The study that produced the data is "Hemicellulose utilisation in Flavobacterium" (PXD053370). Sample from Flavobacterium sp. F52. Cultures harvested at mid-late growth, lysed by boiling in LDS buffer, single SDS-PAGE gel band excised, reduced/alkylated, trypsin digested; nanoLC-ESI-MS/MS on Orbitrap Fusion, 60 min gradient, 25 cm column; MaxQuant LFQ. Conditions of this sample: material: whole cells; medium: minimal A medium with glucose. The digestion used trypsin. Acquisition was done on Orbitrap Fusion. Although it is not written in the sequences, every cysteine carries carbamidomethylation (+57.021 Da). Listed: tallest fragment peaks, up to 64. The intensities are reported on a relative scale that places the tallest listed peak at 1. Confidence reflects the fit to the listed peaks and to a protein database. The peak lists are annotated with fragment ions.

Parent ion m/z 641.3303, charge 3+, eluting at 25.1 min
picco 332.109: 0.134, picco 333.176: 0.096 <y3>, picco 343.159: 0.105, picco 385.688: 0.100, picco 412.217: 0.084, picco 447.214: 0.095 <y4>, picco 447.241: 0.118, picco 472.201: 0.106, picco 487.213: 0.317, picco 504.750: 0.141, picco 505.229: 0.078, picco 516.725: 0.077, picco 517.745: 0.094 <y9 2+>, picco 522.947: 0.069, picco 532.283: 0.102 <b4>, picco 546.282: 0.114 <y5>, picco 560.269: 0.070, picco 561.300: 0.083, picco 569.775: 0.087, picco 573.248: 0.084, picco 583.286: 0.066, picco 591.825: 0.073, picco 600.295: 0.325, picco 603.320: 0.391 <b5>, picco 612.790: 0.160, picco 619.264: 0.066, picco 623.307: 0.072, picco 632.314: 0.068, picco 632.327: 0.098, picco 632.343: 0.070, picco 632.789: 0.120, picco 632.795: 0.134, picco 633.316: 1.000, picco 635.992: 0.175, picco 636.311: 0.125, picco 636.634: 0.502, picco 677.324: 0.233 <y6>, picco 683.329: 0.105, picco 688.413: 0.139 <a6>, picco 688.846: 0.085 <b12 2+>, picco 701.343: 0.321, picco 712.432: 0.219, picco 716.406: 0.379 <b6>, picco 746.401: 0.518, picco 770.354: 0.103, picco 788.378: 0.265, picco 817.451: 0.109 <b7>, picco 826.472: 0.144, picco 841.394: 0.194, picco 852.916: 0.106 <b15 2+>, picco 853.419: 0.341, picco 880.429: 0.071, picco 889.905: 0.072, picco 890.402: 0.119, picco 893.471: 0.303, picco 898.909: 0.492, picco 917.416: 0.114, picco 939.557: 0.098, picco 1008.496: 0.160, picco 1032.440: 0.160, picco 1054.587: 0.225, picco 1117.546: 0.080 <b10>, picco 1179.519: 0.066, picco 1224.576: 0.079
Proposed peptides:
#1 RVEFAITANDKMVNDAK: 0.99
Modifications: none
Molecular formula: C82H136N24O27S
Theoretical neutral mass: 1920.9727 Da
Precursor error: -1.9 ppm
Explained intensity: 19%
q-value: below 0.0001
Neutral mass: 1920.969 Da